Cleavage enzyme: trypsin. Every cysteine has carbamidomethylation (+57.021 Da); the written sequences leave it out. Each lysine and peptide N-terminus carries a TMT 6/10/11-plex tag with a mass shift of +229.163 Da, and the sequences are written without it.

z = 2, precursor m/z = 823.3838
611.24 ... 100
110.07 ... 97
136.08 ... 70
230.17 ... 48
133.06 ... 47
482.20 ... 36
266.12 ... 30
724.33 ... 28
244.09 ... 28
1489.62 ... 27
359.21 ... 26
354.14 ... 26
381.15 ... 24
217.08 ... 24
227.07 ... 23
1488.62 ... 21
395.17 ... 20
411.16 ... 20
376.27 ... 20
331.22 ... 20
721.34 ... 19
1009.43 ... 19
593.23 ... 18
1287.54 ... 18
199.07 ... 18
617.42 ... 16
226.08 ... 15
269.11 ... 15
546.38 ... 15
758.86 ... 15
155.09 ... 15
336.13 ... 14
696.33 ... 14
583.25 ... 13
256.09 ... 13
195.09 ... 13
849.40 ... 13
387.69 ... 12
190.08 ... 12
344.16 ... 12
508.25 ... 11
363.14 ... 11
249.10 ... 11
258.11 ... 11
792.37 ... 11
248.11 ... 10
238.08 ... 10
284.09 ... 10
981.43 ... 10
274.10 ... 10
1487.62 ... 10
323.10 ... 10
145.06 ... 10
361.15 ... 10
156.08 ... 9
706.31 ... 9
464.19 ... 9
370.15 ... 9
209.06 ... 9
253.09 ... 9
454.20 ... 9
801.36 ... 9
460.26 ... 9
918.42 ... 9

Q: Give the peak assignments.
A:
| m/z | ion |
|---|---|
| 136.08 | Imm-Y |
| 230.17 | intact tag |
| 331.22 | a1 |
| 344.16 | y3-NH3 |
| 359.21 | b1 |
| 454.20 | y8-H2O(2+) |
| 460.26 | b2 |
| 721.34 | b4 |
| 792.37 | b5 |
| 849.40 | b6 |
| 981.43 | a7 |
| 1009.43 | b7 |
| 1287.54 | y11 |

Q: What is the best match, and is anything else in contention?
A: ETCTAGCIYRGE
Confidence in the match: 0.90

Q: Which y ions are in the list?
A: y11.

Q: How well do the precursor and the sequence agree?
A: Calc. m/z 823.3792, error +5.6 ppm.

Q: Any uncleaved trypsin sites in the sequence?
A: Number missed: 1, directly after R10.